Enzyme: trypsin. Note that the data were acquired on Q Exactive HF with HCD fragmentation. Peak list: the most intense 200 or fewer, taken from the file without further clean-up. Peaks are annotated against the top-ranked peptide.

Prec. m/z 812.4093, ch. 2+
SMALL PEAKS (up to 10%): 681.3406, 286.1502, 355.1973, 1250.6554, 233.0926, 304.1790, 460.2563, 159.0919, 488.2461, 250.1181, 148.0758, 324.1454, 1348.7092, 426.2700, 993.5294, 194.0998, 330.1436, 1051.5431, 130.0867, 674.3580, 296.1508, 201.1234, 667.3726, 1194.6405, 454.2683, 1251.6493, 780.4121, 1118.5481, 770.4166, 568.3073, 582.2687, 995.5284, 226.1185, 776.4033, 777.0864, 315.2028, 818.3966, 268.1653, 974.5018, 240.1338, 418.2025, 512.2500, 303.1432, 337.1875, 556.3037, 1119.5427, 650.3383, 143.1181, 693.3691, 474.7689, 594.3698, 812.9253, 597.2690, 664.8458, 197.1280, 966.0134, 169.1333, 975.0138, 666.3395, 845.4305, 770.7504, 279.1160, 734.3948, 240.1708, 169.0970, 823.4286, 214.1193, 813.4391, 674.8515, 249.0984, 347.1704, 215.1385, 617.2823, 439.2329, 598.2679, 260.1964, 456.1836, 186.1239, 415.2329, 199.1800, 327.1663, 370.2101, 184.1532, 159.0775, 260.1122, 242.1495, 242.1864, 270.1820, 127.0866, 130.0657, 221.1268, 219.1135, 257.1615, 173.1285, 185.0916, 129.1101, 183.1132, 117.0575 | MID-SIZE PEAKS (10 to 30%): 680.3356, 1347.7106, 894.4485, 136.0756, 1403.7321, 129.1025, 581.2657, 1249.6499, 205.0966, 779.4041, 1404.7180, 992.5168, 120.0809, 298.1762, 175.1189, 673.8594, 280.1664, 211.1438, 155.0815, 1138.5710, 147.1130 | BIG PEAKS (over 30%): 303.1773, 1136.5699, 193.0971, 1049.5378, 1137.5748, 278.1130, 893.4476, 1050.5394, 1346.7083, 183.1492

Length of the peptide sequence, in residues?
A total of 14 residues.

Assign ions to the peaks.
y1 +R = 175.1189; y2 +Q = 303.1773; y3 +D = 418.2025; y4 +Y = 581.2657; y5 +V = 680.3356; y6 +V = 779.4041; y7 +N = 893.4476; y8 +V = 992.5168; y9 +G = 1049.5378; y10 +S = 1136.5699; y11 +L = 1249.6499; y12 +P = 1346.7083; y12^2 = 673.8594; y13 +G = 1403.7321; b2 +[+57.0215]-YG = 278.1130; b4 +PL = 488.2461; y2-NH3 = 286.1502; y8-H2O = 974.5018; y10-H2O = 1118.5481; y12-H2O^2 = 664.8458; y13-H2O^2 = 693.3691; a1 = 193.0971; a2 = 250.1181; a3 = 347.1704; a4 = 460.2563; internal GP-CO = 127.0866; internal GP = 155.0815; internal LS-CO = 173.1285; internal LS-H2O = 183.1132; internal PL-CO = 183.1492; internal VN-CO = 186.1239; internal LS = 201.1234; internal PL = 211.1438; internal VN = 214.1193; internal GPL = 268.1653; internal PLS-H2O = 280.1664; internal PLS = 298.1762; internal GPLS = 355.1973; internal GVNV = 370.2101; internal PLSGV = 454.2683; internal PLSGVN = 568.3073; Imm-Y = 136.0756; internal PL-CO 13C = 184.1532; a1 13C = 194.0998; b2 13C = 279.1160; y2 13C = 304.1790; y4 13C = 582.2687; y12^2 13C = 674.3580; y5 13C = 681.3406; y6 13C = 780.4121; y7 13C = 894.4485; y9 13C = 1050.5394; y9 13C2 = 1051.5431; y10-H2O 13C = 1119.5427; y10 13C = 1137.5748; y10 13C2 = 1138.5710; y11 13C = 1250.6554; y11 13C2 = 1251.6493; y12 13C = 1347.7106; y12 13C2 = 1348.7092

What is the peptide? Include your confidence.
* [+57.0215]-YGPLSGVNVVYDQR 0.90